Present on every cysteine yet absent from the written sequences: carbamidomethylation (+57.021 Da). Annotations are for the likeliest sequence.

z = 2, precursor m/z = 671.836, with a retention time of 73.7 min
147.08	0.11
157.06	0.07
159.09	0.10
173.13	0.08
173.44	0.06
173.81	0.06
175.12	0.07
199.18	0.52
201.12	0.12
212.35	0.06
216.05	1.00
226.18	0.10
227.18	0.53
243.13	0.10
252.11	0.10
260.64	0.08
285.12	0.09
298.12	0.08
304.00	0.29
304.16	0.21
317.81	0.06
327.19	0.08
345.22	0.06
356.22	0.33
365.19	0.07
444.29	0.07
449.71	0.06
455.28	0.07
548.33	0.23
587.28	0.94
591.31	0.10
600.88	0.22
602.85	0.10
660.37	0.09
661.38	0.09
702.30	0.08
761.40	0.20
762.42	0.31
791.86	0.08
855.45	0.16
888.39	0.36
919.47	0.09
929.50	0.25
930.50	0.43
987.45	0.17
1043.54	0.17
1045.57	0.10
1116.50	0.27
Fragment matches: 175.12 = y1 +R | 304.16 = y2 +E | 587.28 = y5 +PAD | 702.30 = y6 +D | 888.39 = y7 +W | 987.45 = y8 +V | 1116.50 = y9 +E | 227.18 = b2 +IL | 356.22 = b3 +E | 455.28 = b4 +V | 199.18 = a2 | 243.13 = internal LE | 159.09 = imm. W
Top candidate: ILEVWDPADER
Confidence in the match: 99%
Competing matches: none close
Backbone bonds with an ion: 7 of 10; From protein: Kynurenine/alpha-aminoadipate aminotransferase, mitochondrial isoform X1 (aadat, A0AC58G314); Protein's organism: Danio rerio; Observed mass: 1341.657 Da
Another precursor seems to contribute: SSQWLDIHNPATSEVIGR (3+, m/z 670.67): 345.22 = y3 | 444.29 = y4 | 660.37 = y6 | 929.50 = y9 | 1043.54 = y10

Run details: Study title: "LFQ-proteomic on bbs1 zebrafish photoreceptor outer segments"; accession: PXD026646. Sample species: Danio rerio. Recorded for this sample: material: photoreceptor outer segments (retina); genotype: wild type sibling; time: adult, 5 months; extract: sucrose gradient enriched outer segments. For digestion, trypsin was used. Instrument used: Q Exactive HF. Fragmentation used: HCD.